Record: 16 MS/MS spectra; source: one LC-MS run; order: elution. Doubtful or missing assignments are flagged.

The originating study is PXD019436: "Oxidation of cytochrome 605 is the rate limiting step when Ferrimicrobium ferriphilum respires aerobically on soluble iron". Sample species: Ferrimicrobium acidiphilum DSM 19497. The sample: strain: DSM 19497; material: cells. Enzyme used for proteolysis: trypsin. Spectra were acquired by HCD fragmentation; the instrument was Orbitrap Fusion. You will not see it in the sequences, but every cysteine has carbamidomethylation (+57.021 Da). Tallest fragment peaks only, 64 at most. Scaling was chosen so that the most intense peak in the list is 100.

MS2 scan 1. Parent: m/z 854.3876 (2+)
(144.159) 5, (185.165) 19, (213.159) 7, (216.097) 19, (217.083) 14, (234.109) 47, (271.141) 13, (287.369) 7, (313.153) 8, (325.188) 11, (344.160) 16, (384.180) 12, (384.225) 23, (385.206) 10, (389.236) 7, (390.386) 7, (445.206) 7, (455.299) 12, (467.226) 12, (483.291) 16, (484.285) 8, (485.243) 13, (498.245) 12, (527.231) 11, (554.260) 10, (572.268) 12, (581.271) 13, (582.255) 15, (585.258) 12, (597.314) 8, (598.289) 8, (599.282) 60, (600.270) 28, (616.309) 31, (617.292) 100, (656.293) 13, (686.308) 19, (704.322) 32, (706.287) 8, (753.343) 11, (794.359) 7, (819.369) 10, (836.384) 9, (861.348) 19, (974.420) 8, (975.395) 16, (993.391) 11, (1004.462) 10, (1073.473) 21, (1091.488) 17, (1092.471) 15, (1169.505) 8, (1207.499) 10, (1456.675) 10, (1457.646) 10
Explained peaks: 234.109 = y2 +TN | 617.292 = y7 | 704.322 = y8 +S | 993.391 = y10 +CE | 213.159 = b2 +LV | 384.225 = b4 +NG | 483.291 = b5 +V | 1004.462 = b9 | 1091.488 = b10 +S | 216.097 = y2-H2O | 217.083 = y2-NH3 | 344.160 = y4-H2O | 445.206 = y5-H2O | 599.282 = y7-H2O | 600.270 = y7-NH3 | 686.308 = y8-H2O | 975.395 = y10-H2O | 597.314 = b6-NH3 | 1073.473 = b10-H2O | 1456.675 = b15-H2O | 1457.646 = b15-NH3 | 185.165 = a2 | 455.299 = a5 | 271.141 = internal VNG | 313.153 = internal PGTG
Potential peptides:
1. LVNGVMTCESPGTGATN [highly likely, 90%]

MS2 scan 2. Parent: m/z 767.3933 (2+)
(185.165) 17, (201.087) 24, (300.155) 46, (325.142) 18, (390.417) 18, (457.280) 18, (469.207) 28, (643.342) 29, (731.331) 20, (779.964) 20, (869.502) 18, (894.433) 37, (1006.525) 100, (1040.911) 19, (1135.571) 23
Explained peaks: 1006.525 = y10 | 1135.571 = y11 +E | 201.087 = b2 +AQ(deam) | 300.155 = b3 +V
Potential peptides:
1. AQ(deam)VVEPGQ(deam)AVYAATK [highly likely, 90%]

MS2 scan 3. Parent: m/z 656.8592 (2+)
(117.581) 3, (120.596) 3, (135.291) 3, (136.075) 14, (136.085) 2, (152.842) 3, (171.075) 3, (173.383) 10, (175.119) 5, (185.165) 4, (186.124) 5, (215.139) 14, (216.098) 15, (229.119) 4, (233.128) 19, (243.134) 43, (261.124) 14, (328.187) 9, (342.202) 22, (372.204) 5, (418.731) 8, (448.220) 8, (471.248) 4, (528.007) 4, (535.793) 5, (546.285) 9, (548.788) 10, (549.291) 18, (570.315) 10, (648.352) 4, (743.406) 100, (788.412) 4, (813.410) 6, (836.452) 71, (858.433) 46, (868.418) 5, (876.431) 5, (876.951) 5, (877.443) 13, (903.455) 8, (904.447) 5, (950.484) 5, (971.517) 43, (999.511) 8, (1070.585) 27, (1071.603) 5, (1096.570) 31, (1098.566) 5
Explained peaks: 175.119 = y1 +R | 743.406 = y7 | 372.204 = y7++ | 858.433 = y8 +D | 971.517 = y9 +L | 1070.585 = y10 +V | 535.793 = y10++ | 243.134 = b2 +LE | 342.202 = b3 +V | 570.315 = b5 +LD | 950.484 = b9-H2O | 215.139 = a2 | 648.352 = p-NH3++ | 229.119 = internal EV | 328.187 = internal VLD
Potential peptides:
1. LEVLDPETAAVR [highly likely, 90%]

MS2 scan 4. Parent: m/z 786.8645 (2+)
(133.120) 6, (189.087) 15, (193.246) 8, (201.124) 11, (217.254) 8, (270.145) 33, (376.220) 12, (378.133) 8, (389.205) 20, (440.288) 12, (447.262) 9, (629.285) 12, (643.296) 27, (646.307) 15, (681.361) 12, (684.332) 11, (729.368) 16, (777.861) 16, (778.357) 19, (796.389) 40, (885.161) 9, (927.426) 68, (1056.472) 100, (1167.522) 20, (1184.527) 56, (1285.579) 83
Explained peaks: 376.220 = y4 | 447.262 = y5 +A | 681.361 = y7 +AY | 796.389 = y8 +D | 927.426 = y9 +M | 1056.472 = y10 +E | 1184.527 = y11 +Q | 1285.579 = y12 +T | 643.296 = y12++ | 189.087 = b2 +TS | 389.205 = b4 +VT | 646.307 = b6 +QE | 201.124 = y2-NH3 | 270.145 = b3-H2O | 629.285 = b6-NH3 | 777.861 = p-H2O++ | 778.357 = p-NH3++
Potential peptides:
1. TSVTQEMDAYASAAK [almost certain, 99%]

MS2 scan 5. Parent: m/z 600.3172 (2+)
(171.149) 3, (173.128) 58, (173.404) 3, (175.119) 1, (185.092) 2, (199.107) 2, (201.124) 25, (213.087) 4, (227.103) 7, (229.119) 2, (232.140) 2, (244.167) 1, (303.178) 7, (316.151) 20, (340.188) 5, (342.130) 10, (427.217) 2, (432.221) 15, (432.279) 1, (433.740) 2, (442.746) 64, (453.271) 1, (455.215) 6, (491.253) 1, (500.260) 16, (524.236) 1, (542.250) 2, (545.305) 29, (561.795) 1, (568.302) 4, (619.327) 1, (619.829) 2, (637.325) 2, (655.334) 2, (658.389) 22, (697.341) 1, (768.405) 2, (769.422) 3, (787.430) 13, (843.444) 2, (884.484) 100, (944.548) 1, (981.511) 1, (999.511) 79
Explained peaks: 175.119 = y1 +R | 232.140 = y2 +G | 303.178 = y3 +A | 432.221 = y4 +E | 545.305 = y5 +L | 658.389 = y6 +L | 787.430 = y7 +Q(deam) | 884.484 = y8 +P | 442.746 = y8++ | 999.511 = y9 +D | 500.260 = y9++ | 201.124 = b2 +SI | 316.151 = b3 +D | 542.250 = b5 +PQ(deam) | 655.334 = b6 +L | 769.422 = y7-H2O | 433.740 = y8-H2O++ | 491.253 = y9-H2O++ | 524.236 = b5-H2O | 637.325 = b6-H2O | 173.128 = a2 | 185.092 = internal DP-CO | 199.107 = internal PQ(deam)-CO | 213.087 = internal DP | 227.103 = internal PQ(deam) | 229.119 = internal ID | 340.188 = internal PQ(deam)L | 342.130 = internal DPQ(deam) | 453.271 = internal PQ(deam)LL | 455.215 = internal IDPQ(deam)
Potential peptides:
1. SIDPQ(deam)LLEAGR [almost certain, 99%]

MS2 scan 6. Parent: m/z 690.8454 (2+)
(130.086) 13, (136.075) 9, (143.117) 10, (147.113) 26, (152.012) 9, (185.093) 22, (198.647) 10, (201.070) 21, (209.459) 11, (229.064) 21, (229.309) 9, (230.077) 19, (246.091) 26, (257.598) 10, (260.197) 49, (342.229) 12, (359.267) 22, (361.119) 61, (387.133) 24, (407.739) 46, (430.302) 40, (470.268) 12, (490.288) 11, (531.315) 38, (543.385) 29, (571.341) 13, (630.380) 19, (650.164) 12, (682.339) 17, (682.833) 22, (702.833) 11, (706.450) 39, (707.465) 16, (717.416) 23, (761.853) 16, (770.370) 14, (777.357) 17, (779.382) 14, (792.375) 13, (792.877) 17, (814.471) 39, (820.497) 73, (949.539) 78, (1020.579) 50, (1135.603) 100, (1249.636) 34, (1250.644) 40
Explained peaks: 147.113 = y1 +K | 260.197 = y2 +I | 359.267 = y3 +V | 430.302 = y4 +A | 543.385 = y5 +I | 706.450 = y6 +Y | 820.497 = y7 +N | 949.539 = y8 +Q(deam) | 1020.579 = y9 +A | 1135.603 = y10 +D | 1249.636 = y11 +N | 246.091 = b2 +MN | 361.119 = b3 +D | 130.086 = y1-NH3 | 229.064 = b2-NH3 | 682.339 = p-NH3++ | 230.077 = internal ND | 136.075 = immonium Y | 1250.644 = y11 iso1
Potential peptides:
1. MNDAQ(deam)NYIAVIK [almost certain, 98%]

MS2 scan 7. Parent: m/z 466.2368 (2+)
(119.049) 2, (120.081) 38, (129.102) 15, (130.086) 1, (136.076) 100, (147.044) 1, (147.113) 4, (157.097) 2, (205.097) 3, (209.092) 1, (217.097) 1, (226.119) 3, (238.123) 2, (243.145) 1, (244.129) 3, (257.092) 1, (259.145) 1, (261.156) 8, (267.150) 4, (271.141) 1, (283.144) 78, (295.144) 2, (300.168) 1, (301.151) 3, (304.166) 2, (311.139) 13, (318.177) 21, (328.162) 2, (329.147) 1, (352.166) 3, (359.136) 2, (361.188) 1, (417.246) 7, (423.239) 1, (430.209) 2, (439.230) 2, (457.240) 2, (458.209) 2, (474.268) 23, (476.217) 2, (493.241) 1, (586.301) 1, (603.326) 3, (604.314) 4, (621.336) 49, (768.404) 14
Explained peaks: 147.113 = y1 +K | 261.156 = y2 +N | 318.177 = y3 +G | 417.246 = y4 +V | 474.268 = y5 +G | 621.336 = y6 +F | 768.404 = y7 +F | 311.139 = b2 +YF | 458.209 = b3 +F | 129.102 = y1-H2O | 130.086 = y1-NH3 | 243.145 = y2-H2O | 244.129 = y2-NH3 | 300.168 = y3-H2O | 301.151 = y3-NH3 | 604.314 = y6-NH3 | 283.144 = a2 | 430.209 = a3 | 157.097 = internal GV | 205.097 = internal FG | 267.150 = internal FF-CO | 271.141 = internal VGN | 295.144 = internal FF | 304.166 = internal FGV | 328.162 = internal GVGN | 352.166 = internal FFG | 361.188 = internal FGVG | 120.081 = immonium F | 136.076 = immonium Y
Potential peptides:
1. YFFGVGNK [almost certain, 99%]

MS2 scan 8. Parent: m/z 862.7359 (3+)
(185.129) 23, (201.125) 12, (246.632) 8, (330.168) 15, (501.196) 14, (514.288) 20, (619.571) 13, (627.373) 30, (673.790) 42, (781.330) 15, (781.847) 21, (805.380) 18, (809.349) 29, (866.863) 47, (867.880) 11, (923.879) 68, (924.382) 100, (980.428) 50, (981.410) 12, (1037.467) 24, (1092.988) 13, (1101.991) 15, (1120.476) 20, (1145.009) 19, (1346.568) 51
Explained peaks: 1120.476 = y9 | 1346.568 = y11 +PE | 673.790 = y11++ | 809.349 = y14++ +GVD | 866.863 = y15++ +N(deam) | 923.879 = y16++ +N | 980.428 = y17++ +I | 1145.009 = y20++ +SEL | 185.129 = b2 +LA | 514.288 = b5 +LSE | 627.373 = b6 +L | 1092.988 = y19-NH3++ | 201.125 = internal LS | 330.168 = internal LSE | 924.382 = y16++ iso1
Potential peptides:
1. LALSELINN(deam)GVDPESDEGQ(deam)QHYR [about even, 45%]
2. LALSELINN(deam)GVDPESDEGQQ(deam)HYR [about even, 45%]
The fragments leave the site open.

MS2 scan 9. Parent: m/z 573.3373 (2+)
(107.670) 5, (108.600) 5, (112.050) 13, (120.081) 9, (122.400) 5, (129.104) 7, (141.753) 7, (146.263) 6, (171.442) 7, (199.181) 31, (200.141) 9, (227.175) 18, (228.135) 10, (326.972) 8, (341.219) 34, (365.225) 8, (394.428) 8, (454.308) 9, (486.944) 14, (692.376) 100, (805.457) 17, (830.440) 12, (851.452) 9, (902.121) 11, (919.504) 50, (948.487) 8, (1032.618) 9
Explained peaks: 692.376 = y6 | 805.457 = y7 +L | 919.504 = y8 +N | 227.175 = b2 +LL | 341.219 = b3 +N | 454.308 = b4 +L | 199.181 = a2 | 200.141 = internal LN-CO | 228.135 = internal LN
Potential peptides:
1. LLNLPYSGLR [more likely than not, 75%]

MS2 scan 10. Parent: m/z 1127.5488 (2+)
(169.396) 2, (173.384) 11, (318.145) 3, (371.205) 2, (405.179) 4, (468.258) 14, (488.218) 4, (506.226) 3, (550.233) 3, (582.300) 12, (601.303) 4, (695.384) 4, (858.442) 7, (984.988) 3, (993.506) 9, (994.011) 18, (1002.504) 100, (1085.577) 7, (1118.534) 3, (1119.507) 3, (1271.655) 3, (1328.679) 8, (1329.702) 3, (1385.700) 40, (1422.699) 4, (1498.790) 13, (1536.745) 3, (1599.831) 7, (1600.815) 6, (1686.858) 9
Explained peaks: 371.205 = y3 +HSK | 468.258 = y4 +P | 582.300 = y5 +N | 695.384 = y6 +I | 858.442 = y7 +Y | 1085.577 = y9 +NL | 1271.655 = y10 +W | 1328.679 = y11 +G | 1385.700 = y12 +G | 1498.790 = y13 +I | 1599.831 = y14 +T | 1686.858 = y15 +S | 1002.504 = y18++ +PGY | 405.179 = b4 | 993.506 = y18-H2O++ | 550.233 = b5-H2O | 318.145 = internal YPG | 506.226 = internal PGYST | 994.011 = y18-H2O++ iso1
Potential peptides:
1. SYPGYSTIGGWNLYINPHSK [almost certain, 99%]

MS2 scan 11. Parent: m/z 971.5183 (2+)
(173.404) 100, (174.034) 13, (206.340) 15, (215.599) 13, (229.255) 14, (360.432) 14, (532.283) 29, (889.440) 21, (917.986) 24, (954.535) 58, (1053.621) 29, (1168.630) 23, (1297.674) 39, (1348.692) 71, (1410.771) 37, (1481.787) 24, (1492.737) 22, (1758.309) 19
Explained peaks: 954.535 = y9 | 1053.621 = y10 +V | 1168.630 = y11 +D | 1297.674 = y12 +E | 1410.771 = y13 +I | 1481.787 = y14 +A | 532.283 = b5 | 889.440 = b8 +IED
Potential peptides:
1. PSYLAIEDVPAALVAQER [highly likely, 90%]

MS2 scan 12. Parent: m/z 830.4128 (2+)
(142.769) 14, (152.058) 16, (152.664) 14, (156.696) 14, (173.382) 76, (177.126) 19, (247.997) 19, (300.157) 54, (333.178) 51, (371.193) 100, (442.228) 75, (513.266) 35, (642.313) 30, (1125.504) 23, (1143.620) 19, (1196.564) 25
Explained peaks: 333.178 = y4 | 300.157 = b3 +(fo)-SAL | 371.193 = b4 +A | 442.228 = b5 +A | 513.266 = b6 +A | 642.313 = b7 +E | 1196.564 = b13-H2O
Potential peptides:
1. (fo)-SALAAAESQANTALSGGL [about even, 40%]

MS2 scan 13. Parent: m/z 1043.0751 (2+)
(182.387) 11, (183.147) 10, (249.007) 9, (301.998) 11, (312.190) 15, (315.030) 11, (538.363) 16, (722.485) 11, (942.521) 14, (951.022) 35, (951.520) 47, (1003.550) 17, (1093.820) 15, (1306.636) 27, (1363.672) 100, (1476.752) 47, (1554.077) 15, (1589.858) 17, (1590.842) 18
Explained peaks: 1003.550 = y9 | 1306.636 = y12 +SSE | 1363.672 = y13 +G | 1476.752 = y14 +L | 1589.858 = y15 +L | 951.022 = y18++ +PIT | 722.485 = b7 | 942.521 = y18-NH3++ | 538.363 = internal PITLL | 951.520 = y18++ iso1
Potential peptides:
1. LAPITLLGSSESELLDAVTR [highly likely, 90%]

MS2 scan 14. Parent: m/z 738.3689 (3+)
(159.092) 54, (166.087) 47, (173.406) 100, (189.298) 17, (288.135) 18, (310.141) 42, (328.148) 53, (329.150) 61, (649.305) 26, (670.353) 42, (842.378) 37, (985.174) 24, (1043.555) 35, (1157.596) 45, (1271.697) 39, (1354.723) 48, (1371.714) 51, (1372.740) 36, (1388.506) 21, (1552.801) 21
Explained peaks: 166.087 = y1 +F | 329.150 = y2 +Y | 842.378 = y6 | 670.353 = b7 | 1043.555 = b10 +PYL | 1157.596 = b11 +N | 288.135 = internal TW | 310.141 = internal TPE-H2O | 328.148 = internal TPE | 159.092 = immonium W
Potential peptides:
1. LGGVTQNPYLNLTPETWYF [highly likely, 90%]

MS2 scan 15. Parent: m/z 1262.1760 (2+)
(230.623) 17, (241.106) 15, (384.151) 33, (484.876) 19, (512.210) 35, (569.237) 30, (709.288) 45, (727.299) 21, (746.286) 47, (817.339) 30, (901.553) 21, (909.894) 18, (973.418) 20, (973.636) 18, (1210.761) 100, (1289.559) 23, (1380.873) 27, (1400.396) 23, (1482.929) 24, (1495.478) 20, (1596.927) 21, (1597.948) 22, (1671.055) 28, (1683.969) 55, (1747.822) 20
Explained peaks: 901.553 = y8 | 1210.761 = y11 +PVI | 1380.873 = y13 +GL | 1596.927 = y15 +DT | 1683.969 = y16 +S | 384.151 = b4 | 512.210 = b5 +Q | 569.237 = b6 +G | 727.299 = b8 +GT | 709.288 = b8-H2O
Potential peptides:
1. TN(-nh3)GQQGGTLSDTGLPVIILWTLGAK [less likely, 25%]
2. TNGQ(-nh3)QGGTLSDTGLPVIILWTLGAK [less likely, 10%]
The fragments leave the site open.

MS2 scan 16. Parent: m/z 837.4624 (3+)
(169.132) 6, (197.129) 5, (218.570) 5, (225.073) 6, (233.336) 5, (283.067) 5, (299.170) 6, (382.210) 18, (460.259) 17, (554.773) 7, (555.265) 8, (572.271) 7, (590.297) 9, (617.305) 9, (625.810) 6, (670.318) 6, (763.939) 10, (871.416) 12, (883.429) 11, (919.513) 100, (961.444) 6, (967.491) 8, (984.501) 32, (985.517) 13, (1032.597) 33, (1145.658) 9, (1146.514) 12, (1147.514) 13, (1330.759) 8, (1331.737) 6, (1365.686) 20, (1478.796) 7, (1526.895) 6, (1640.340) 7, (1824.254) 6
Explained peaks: 919.513 = y9 | 460.259 = y9++ | 1032.597 = y10 +L | 1145.658 = y11 +I | 1330.759 = y13 +GQ | 1526.895 = y15 +PV | 763.939 = y15++ | 572.271 = b6 | 871.416 = b9 +GEL | 984.501 = b10 +L | 1365.686 = b14 | 1478.796 = b15 +I | 967.491 = b10-NH3 | 169.132 = internal PV-CO | 197.129 = internal PV | 299.170 = internal AQV | 382.210 = internal PVGQ
Potential peptides:
1. SEGAQVGELLPVGQILPTSTSVSLK [highly likely, 90%]